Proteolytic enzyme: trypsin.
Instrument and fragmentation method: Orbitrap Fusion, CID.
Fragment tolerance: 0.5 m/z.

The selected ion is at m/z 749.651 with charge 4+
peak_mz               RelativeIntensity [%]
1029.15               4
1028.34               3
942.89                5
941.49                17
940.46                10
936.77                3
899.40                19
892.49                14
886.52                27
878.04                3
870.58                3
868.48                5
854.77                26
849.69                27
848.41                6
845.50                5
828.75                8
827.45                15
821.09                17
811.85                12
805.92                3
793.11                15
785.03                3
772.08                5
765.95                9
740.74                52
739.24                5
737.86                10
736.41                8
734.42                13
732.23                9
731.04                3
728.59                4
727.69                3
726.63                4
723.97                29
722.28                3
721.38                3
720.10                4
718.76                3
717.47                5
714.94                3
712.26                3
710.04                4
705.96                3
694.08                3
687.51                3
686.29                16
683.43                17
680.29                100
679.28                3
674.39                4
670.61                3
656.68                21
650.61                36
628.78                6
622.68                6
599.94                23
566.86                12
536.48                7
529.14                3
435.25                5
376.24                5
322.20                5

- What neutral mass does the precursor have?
  In daltons, 2994.575, from (m/z − 1.00728) × 4.

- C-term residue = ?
  R, arginine.

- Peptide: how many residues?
  24 residues.

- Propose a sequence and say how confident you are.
  (tmt)-ELHWHPQC(cam)PGLLVSTALSGFTIFR
Confidence in the match: 99%

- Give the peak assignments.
  322.20 -> y2, 435.25 -> y3, 536.48 -> y4, 683.43 -> y5, 740.74 -> y6, 827.45 -> y7, 940.46 -> y8, 734.42 -> y20^3, 793.11 -> b11^2, 849.69 -> b12^2, 566.86 -> b12^3, 899.40 -> b13^2, 599.94 -> b13^3, 686.29 -> b16^3, 723.97 -> b17^3, 821.09 -> b20^3, 854.77 -> b21^3, 892.49 -> b22^3, 941.49 -> b23^3, 680.29 -> b16-H2O^3

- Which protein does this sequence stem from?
  Glutamate-rich WD repeat-containing protein 1 (GRWD1, Q9BQ67), residues 419 to 442.

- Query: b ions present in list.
  b11, b12, b13, b16, b17, b20, b21, b22 and b23.

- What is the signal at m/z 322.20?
  m/z 322.20 corresponds to y2, i.e. the last 2 residues (FR), charge 1+.